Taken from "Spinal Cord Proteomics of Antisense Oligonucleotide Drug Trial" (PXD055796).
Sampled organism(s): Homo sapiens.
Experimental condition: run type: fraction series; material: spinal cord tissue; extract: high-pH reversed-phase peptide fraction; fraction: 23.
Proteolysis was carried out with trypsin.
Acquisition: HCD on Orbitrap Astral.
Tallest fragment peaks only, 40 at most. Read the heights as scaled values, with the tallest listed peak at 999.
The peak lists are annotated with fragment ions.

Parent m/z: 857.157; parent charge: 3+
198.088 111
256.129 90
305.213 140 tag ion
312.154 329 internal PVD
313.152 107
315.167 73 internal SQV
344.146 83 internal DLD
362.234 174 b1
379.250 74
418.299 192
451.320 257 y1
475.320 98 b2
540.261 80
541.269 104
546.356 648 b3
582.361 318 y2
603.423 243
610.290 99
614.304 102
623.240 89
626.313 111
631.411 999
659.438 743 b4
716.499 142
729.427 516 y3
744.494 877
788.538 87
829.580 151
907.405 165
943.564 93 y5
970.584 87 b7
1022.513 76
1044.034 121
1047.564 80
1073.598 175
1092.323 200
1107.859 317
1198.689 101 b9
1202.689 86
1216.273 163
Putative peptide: [TMTpro]-GIAIPVDLDSQVNTLFMK[TMTpro]
Probability correct: 99%
Calculated mass: 2568.4482 Da; Matched intensity: 42%; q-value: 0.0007; Protein match: Inositol 1,4,5-trisphosphate-gated calcium channel ITPR2 (ITPR2, Q14571); Residues: 1548-1565; Species: Homo sapiens; Measured neutral mass: 2568.449 Da